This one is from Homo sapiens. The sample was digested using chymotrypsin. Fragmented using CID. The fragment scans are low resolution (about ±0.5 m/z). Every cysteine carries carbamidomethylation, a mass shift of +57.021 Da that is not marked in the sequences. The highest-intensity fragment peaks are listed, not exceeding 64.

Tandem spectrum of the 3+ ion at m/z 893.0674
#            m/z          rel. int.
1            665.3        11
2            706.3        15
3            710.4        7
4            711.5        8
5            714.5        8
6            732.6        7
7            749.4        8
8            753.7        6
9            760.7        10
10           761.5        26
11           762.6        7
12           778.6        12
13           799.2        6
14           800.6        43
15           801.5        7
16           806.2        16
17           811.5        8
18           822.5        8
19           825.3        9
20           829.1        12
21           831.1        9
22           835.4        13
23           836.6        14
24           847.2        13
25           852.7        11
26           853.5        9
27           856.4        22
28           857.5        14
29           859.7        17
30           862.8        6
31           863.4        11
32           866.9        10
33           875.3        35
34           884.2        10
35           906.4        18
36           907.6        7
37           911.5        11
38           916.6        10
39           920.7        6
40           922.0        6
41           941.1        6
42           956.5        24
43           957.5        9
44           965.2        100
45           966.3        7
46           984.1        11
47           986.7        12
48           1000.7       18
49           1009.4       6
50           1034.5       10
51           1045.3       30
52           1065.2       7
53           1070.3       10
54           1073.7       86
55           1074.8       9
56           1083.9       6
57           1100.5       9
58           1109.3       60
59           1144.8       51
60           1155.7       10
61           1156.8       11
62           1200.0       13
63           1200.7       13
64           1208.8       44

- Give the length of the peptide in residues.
  Its length is 23 residues.

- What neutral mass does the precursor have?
  The neutral mass is 2676.180 Da, from (m/z − 1.00728) × 3.

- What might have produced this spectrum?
  TCQAAGCPPGRVCEVKAEARNCW
Reliability: 99%
Other candidates: n/a

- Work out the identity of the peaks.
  [(706.3, "y5"), (835.4, "y6"), (906.4, "y7"), (1034.5, "y8"), (761.5, "y12(2+)"), (916.6, "y15(2+)"), (965.2, "y16(2+)"), (1045.3, "y17(2+)"), (1073.7, "y18(2+)"), (1109.3, "y19(2+)"), (1144.8, "y20(2+)"), (1208.8, "y21(2+)"), (749.4, "b7"), (822.5, "b15(2+)"), (922.0, "b17(2+)"), (986.7, "b18(2+)"), (907.6, "y7 isotope")]

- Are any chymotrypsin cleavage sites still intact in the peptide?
  None.

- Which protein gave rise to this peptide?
  IgGFc-binding protein (FCGBP, Q9Y6R7), residues 5207 to 5229.